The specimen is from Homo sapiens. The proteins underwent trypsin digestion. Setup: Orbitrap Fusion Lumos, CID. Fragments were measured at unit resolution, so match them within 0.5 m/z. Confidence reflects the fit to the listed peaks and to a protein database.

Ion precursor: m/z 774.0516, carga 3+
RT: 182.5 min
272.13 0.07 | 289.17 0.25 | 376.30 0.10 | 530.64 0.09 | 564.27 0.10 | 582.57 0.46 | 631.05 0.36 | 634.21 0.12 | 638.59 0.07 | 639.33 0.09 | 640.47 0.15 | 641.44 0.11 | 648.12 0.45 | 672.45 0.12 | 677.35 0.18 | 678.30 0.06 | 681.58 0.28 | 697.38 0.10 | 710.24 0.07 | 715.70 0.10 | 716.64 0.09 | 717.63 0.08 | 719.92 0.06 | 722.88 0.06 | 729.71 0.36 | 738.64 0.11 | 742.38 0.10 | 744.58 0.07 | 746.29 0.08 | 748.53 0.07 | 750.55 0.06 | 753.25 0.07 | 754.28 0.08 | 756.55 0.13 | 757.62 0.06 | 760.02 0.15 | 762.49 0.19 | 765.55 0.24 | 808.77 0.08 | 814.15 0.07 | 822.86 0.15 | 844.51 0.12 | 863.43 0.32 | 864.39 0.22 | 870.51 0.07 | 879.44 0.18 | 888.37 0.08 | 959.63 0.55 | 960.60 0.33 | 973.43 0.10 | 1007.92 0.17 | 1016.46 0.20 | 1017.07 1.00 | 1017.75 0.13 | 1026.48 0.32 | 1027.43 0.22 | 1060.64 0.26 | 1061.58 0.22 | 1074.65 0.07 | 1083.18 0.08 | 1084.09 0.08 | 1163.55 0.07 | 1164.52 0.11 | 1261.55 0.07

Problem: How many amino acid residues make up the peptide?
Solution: 17 residues long.

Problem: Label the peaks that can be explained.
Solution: 272.13 y2-NH3; 289.17 y2; 564.27 y4; 582.57 y8(2+); 631.05 y9(2+); 640.47 b4; 648.12 b10(2+); 672.45 y10-H2O(2+); 677.35 y5; 678.30 y5 isotope; 681.58 y10(2+); 697.38 b5; 729.71 b11(2+); 822.86 b12(2+); 844.51 b6; 863.43 y6; 864.39 y6 isotope; 879.44 b13(2+); 888.37 y14-H2O(2+); 1016.46 b15(2+); 1026.48 y7; 1027.43 y7 isotope; 1060.64 b8; 1163.55 y8

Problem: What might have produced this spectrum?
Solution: (tmt)-PSILGFDTPHYWLC(cam)DNR
Confidence: near certain, 99%

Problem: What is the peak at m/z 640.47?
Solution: The signal at m/z 640.47 is annotated b4: the first 4 residues (PSIL), charge 1+.

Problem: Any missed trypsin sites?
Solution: The peptide contains none.